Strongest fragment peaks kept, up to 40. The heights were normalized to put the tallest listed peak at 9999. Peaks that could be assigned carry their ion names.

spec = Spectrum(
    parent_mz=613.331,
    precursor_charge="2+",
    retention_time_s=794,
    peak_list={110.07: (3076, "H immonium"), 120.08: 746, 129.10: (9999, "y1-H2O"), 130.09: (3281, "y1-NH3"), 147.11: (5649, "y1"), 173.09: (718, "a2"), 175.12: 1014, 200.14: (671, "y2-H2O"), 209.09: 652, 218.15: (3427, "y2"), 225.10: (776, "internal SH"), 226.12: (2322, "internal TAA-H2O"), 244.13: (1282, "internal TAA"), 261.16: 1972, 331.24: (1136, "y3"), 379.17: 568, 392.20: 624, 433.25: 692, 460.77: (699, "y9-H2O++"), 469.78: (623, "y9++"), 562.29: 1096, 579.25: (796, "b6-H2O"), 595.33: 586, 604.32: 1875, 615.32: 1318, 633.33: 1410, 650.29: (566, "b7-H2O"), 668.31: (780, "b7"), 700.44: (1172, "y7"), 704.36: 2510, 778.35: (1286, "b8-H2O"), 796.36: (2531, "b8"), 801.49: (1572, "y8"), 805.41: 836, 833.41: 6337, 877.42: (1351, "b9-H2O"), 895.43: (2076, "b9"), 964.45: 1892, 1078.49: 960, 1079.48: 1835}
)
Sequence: EASHTAAQVIAK (confident)
Chemical formula: C52H88N16O18
Calculated mass: 1224.6463 Da
Order not shown by the fragments: E1-S3

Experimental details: Digestion protease: trypsin. How were the ions fragmented? By HCD.